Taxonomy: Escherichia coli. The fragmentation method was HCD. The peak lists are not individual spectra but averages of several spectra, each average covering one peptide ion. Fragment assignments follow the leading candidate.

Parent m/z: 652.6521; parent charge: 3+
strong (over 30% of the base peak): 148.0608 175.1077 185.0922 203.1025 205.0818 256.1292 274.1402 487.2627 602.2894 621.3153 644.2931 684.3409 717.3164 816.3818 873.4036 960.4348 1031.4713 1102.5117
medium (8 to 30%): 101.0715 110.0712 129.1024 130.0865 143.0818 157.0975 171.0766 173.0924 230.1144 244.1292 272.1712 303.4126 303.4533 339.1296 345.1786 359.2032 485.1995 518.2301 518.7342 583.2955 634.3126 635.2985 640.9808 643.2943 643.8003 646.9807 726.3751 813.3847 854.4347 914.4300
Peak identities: y5 = 583.2955, y6 +T = 684.3409, y7 +E = 813.3847, y8 +T = 914.4300, y10 +TS = 1102.5117, b6 = 485.1995, b8 +KI = 726.3751, b9 +Q = 854.4347, y1-H2O = 129.1024, y1-NH3 = 130.0865, b4-H2O = 339.1296, precursor-NH3^3 = 646.9807, immonium Q = 101.0715, immonium H = 110.0712
Best hit: Q[Gln->pyro-Glu]GTSGAKIQTSTETGNQHK [0.90]
Bonds covered: 7 of 18 | Stretches of unproven order: Q1-A6, K7-I8, T10-S11, G15-K19